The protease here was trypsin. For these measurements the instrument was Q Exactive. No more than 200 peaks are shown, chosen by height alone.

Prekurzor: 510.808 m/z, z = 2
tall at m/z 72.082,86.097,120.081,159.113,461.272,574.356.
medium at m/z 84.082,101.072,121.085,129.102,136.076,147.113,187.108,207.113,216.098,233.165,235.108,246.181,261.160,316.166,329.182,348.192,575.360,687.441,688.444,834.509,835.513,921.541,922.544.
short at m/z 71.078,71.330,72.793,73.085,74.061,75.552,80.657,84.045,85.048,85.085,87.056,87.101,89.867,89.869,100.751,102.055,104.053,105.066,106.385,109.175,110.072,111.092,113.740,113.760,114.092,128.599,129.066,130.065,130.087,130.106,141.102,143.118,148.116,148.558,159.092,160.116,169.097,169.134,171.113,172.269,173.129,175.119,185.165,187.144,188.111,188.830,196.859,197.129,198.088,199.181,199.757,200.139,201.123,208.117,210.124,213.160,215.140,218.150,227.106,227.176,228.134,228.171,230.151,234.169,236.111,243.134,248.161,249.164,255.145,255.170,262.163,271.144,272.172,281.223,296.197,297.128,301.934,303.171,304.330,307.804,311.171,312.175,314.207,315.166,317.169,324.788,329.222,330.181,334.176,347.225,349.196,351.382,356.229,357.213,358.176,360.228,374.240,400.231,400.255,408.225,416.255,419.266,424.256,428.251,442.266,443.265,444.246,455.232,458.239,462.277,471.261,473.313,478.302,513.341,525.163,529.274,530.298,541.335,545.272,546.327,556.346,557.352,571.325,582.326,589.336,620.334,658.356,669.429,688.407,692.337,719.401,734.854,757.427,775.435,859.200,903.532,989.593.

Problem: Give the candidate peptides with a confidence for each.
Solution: VSFLLSQVK
Match confidence: confident

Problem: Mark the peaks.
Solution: imm V = 72.082; imm V 13C = 73.085; imm Q-NH3 = 84.045; imm K-NH3 = 84.082; imm Q-NH3 13C = 85.048; imm K-NH3 13C = 85.085; imm L/I = 86.097; imm L/I 13C = 87.101; imm Q = 101.072; imm F = 120.081; imm F 13C = 121.085; y1-H2O = 129.102; y1-NH3 = 130.087; y1-H2O 13C = 130.106; y1 = 147.113; y1 13C = 148.116; a2 = 159.113; a2 13C = 160.116; b2-H2O = 169.097; int. LS-CO = 173.129; b2 = 187.108; b2 13C = 188.111; int. SQ-H2O = 198.088; int. LL-CO = 199.181; int. QV-CO = 200.139; int. LS = 201.123; int. SF-CO = 207.113; int. SF-CO 13C = 208.117; int. SQ = 216.098; int. LL = 227.176; int. QV = 228.134; y2-H2O = 228.171; int. FL-CO = 233.165; int. FL-CO 13C = 234.169; int. SF = 235.108; int. SF 13C = 236.111; y2 = 246.181; int. FL = 261.160; int. FL 13C = 262.163; int. LLS-H2O = 296.197; int. LSQ-H2O = 311.171; int. LSQ-H2O 13C = 312.175; int. LLS = 314.207; int. SQV = 315.166; b3-H2O = 316.166; b3-H2O 13C = 317.169; int. LSQ = 329.182; int. SFL-H2O = 330.181; b3 = 334.176; int. SFL = 348.192; int. SFL 13C = 349.196; y3-H2O = 356.229; y3-NH3 = 357.213; y3 = 374.240; int. LSQV = 428.251; int. LLSQ = 442.266; y4-H2O = 443.265; y4-NH3 = 444.246; y4 = 461.272; y4 13C = 462.277; y5-H2O = 556.346; y5-H2O 13C = 557.352; y5 = 574.356; y5 13C = 575.360; y6-H2O = 669.429; y6 = 687.441; y6 13C = 688.444; b7-H2O = 757.427; b7 = 775.435; y7 = 834.509; y7 13C = 835.513; y8-H2O = 903.532; y8 = 921.541; y8 13C = 922.544

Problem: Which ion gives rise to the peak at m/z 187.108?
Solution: m/z 187.108 corresponds to b2, i.e. the first 2 residues (VS), charge 1+.

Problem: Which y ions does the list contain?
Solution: y1, y2, y3, y4, y5, y6, y7 and y8.

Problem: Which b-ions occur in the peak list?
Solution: b2, b3 and b7.

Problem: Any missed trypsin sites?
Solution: No missed cleavages.